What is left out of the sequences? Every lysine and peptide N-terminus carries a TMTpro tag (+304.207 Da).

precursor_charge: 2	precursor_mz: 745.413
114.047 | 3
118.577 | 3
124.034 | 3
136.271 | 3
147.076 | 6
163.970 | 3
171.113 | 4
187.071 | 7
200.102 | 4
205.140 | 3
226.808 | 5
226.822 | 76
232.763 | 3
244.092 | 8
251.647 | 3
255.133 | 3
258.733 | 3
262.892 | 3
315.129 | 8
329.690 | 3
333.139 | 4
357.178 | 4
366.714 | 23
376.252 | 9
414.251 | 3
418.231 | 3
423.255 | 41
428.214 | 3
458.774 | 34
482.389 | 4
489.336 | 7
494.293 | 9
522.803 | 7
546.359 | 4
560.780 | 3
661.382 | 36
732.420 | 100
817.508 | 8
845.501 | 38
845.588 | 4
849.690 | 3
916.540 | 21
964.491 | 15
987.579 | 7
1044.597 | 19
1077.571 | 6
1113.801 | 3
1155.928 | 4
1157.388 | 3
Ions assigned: 147.076 (y2 +GA); 333.139 (y4 +GE); 376.252 (b1 +A); 489.336 (b2 +I); 546.359 (b3 +G); 661.382 (b4 +D); 732.420 (b5 +A); 845.501 (b6 +I); 916.540 (b7 +A); 987.579 (b8 +A); 1044.597 (b9 +G); 315.129 (y4-H2O); 428.214 (y5-H2O); 817.508 (a6); 171.113 (internal IG); 187.071 (internal DA); 200.102 (internal AAG); 244.092 (internal GDA); 357.178 (internal IGDA)
Peptide: AIGDAIAAGLGEGA, 99%
Mods: only the fixed ones
Formula: C58[13C]7H109N15[15N]2O22
Explained intensity: 51%
Measured neutral mass: 1488.811 Da
Order not fixed by the main ion series: G11-E12, G13-A14

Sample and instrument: Protein cleavage by trypsin. Note that the instrument was Orbitrap Fusion Lumos.